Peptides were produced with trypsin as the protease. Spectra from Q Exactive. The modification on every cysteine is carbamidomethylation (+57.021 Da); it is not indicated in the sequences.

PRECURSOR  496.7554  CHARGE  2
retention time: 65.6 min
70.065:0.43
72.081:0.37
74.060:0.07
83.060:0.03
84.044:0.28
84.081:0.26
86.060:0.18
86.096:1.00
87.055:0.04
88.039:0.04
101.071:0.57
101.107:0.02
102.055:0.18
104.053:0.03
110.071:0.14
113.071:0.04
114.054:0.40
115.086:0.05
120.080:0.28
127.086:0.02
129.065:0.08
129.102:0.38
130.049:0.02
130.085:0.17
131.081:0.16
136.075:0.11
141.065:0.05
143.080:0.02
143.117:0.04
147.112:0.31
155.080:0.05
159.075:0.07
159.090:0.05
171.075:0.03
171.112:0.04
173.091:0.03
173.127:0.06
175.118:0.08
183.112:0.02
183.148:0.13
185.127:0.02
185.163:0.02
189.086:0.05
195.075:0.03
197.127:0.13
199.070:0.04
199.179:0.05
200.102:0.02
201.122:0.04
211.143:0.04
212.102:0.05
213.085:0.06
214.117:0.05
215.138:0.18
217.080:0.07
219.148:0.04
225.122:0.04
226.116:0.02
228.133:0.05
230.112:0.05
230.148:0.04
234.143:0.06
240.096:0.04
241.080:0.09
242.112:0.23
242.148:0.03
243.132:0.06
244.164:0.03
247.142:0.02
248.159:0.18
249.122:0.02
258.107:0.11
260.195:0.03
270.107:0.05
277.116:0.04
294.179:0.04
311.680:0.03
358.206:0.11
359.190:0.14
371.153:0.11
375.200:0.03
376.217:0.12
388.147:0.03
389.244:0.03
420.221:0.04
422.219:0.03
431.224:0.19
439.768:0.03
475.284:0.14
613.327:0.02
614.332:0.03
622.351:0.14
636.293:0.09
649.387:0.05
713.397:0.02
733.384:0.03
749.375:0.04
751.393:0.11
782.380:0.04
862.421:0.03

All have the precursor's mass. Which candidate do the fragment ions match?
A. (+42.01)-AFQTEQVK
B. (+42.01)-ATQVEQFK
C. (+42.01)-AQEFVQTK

(+42.01)-AQEFVQTK (C). b and y ions matched: 2 for A, 3 for B and 10 for C.

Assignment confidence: 99%
Matched peaks: 101.071 Q immonium; 114.054 b1; 129.102 y1-H2O; 72.081 V immonium; 147.112 y1; 120.080 F immonium; 84.044 E-H2O immonium; 84.081 K-NH3 immonium; 242.112 b2; 431.224 y7-H2O 2+; 248.159 y2; 86.060 a1; 102.055 E immonium; 130.085 y1-NH3; 359.190 y3-NH3; 622.351 y5; 475.284 y4; 376.217 y3; 751.393 y6; 358.206 y3-H2O; 371.153 b3; 74.060 T immonium; 214.117 a2; 230.148 y2-H2O; 375.200 internal-FVQ; 311.680 y5 2+; 862.421 y7-NH3; 733.384 y6-H2O; 101.107 K immonium